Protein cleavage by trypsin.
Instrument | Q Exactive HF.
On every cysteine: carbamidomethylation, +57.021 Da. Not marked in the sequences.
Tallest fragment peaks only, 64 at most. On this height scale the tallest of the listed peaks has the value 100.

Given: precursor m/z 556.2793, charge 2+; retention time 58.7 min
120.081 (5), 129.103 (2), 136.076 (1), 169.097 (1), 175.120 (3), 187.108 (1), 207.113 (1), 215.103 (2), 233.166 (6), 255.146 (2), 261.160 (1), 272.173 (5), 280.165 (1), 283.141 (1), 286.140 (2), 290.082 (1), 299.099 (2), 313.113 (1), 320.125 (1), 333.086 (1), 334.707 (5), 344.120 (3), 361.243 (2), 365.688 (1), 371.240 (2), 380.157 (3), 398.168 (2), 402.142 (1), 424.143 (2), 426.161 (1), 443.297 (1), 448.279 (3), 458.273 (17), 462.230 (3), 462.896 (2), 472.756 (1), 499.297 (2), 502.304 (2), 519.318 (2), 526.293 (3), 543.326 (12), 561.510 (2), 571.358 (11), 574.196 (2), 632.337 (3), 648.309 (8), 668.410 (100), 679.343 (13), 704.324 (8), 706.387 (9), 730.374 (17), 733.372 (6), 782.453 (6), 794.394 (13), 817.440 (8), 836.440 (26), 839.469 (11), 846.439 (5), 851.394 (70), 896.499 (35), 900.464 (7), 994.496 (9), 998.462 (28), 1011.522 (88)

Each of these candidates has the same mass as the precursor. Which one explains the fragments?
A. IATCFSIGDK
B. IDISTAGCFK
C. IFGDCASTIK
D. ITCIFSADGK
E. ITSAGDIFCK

C - IFGDCASTIK. Count the b and y ions that match: 1 for A, 1 for B, 7 for C, 1 for D and 1 for E.

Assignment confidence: 99%
Assignments:
* 120.08 = F immonium
* 129.10 = y1-H2O
* 233.17 = a2
* 261.16 = b2
* 320.13 = FGD internal
* 333.09 = GDC internal
* 361.24 = y3
* 448.28 = y4
* 519.32 = y5
* 679.34 = y6
* 851.39 = y8
* 998.46 = y9